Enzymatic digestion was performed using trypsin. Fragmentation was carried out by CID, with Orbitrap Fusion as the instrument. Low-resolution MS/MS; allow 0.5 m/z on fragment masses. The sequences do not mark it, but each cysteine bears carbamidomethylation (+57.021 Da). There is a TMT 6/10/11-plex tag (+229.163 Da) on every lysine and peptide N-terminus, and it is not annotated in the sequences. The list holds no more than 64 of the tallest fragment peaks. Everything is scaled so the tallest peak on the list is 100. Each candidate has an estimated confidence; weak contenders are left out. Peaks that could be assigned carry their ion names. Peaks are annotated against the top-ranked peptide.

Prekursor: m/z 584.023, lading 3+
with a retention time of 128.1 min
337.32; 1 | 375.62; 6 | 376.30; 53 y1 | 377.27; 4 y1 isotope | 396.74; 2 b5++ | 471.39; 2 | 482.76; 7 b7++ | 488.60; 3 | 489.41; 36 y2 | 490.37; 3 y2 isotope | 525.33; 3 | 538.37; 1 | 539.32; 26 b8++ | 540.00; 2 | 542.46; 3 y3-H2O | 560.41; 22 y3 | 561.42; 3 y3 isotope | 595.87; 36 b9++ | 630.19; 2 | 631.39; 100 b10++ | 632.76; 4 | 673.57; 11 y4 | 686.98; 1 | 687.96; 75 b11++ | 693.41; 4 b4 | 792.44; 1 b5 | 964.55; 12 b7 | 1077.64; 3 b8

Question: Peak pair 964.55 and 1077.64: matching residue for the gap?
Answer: The match is leucine or isoleucine (L/I): gap 113.09, residue mass 113.08.

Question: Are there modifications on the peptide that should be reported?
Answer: No modifications to list.

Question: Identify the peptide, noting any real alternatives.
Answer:
#1 ATYQVGDILALK 99%

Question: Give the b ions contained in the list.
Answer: b4, b5, b7, b8, b9, b10 and b11.